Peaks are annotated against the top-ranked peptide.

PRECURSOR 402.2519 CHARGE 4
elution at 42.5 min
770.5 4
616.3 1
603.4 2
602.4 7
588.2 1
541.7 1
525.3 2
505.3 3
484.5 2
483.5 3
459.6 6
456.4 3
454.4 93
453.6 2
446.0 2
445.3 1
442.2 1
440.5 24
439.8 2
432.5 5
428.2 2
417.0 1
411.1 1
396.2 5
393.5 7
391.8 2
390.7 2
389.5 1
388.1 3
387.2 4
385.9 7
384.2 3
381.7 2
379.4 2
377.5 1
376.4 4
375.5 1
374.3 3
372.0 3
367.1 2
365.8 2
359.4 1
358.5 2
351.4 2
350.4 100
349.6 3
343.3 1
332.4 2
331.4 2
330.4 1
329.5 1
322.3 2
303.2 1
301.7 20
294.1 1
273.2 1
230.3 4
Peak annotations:
ion	m/z
y3++	301.7
y4++	350.4
b5++	385.9
b6++	454.4
y2	505.3
y3	602.4
y3 isotope	603.4
b5	770.5
Hits:
  (+229.16)-RLSALHPPEK(+229.16) [98%]
Modifications: a TMT 6/10/11-plex tag on the N-terminus and a TMT 6/10/11-plex tag on K10; Monoisotopic mass: 1604.9768 Da; Error: +1.0 ppm; Precursor neutral mass: 1604.978 Da

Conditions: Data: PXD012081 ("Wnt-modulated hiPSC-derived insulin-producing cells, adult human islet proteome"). Sample: Homo sapiens. The sample: run type: fraction series; material: hiPSC-derived pancreatic endocrine cells and adult pancreatic islets (mixed in TMT pool); extract: basic pH reversed-phase peptide fraction. Digestion protease: trypsin. Instrument used: Orbitrap Fusion. Fragmentation used: CID. Low-resolution MS/MS; allow 0.5 m/z on fragment masses.